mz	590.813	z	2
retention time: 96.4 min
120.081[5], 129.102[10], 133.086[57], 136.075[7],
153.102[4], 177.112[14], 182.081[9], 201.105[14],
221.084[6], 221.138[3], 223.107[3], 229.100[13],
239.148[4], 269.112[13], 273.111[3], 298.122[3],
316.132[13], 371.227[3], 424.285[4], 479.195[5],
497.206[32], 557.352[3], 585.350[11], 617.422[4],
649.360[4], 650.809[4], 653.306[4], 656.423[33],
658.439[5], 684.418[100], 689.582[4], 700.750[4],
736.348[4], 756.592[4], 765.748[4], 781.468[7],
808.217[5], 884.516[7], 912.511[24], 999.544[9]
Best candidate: RALPFVPMSY (99%)
PTMs: none
Formula: C56H85N13O13S
Share of listed intensity explained: 66%
Cleavages seen: 5 of 9
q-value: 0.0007
From protein: General transcription factor 3C polypeptide 1 (GTF3C1, Q12789)
Position in protein: 1492-1501
Organism: Homo sapiens
Precursor neutral mass: 1179.611 Da
Stretches of unproven order: R1-F5
Peak annotations: y1 (182.081), y2 (269.112), y4 (497.206), b5 (585.350), b6 (684.418), b7 (781.468), b8 (912.511), b9 (999.544), y4-18 (479.195), a5 (557.352), a6 (656.423), a8 (884.516), int. PM-28 (201.105), int. PM (229.100), int. PMS-18 (298.122), int. PMS (316.132), imm(F) (120.081), imm(Y) (136.075)

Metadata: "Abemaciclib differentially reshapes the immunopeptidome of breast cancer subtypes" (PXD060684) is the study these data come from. Origin (species): Homo sapiens. MHC-I associated peptides dried, solubilized in 5% ACN/4% formic acid, separated on 25 cm Aurora C18 column with 106-min gradient on Vanquish Neo UHPLC; Orbitrap Ascend, DDA with HCD 27%. Recorded for this sample: strain: CAMA-1; material: cell line; health: breast adenocarcinoma (HR+); treatment: abemaciclib. Keep in mind that nobody digested this sample with a protease before measuring it. Acquisition was done on LTQ FT.